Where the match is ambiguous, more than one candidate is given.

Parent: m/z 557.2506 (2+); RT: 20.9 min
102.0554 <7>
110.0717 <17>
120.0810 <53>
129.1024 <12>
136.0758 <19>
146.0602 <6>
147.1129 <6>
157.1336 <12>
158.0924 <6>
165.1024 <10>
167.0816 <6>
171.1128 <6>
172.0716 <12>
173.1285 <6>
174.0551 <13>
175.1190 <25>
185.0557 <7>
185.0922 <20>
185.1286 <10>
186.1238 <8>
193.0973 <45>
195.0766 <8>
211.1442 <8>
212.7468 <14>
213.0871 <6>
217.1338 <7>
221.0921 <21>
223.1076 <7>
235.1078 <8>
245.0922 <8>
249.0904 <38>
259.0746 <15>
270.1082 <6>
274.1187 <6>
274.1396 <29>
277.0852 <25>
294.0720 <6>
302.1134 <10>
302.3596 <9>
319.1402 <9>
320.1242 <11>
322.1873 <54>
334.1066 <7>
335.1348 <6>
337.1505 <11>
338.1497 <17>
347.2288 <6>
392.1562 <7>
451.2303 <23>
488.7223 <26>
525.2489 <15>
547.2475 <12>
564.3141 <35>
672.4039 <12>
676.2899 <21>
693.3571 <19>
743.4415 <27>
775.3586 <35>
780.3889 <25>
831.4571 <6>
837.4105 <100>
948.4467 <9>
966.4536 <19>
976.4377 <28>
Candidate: M(ox)EGSELEFR
P(correct): 0.99
Molecular formula: C46H72N12O18S
Precursor error: +5.2 ppm
Matched intensity: 45%
Cleavages seen: 8 of 8
From protein: ATP-dependent Clp protease ATP-binding subunit ClpX (clpX, Q5ZUE0)
Residues: 341-349
Species: Legionella pneumophila
Measured neutral mass: 1112.487 Da
Annotated peaks: 175.1190 y1 +R, 322.1873 y2 +F, 451.2303 y3 +E, 564.3141 y4 +L, 693.3571 y5 +E, 780.3889 y6 +S, 837.4105 y7 +G, 966.4536 y8 +E, 277.0852 b2 +M(ox)E, 334.1066 b3 +G, 158.0924 y1-NH3, 948.4467 y8-H2O, 213.0871 b2-CH4SO, 259.0746 b2-H2O, 270.1082 b3-CH4SO, 249.0904 a2, 525.2489 prec-CH4SO(2+), 102.0554 immonium E, 120.0810 immonium F

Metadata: Origin (species): Legionella pneumophila. Peptides were produced with trypsin as the protease. Tandem mass spectra were obtained on Q Exactive by means of HCD fragmentation.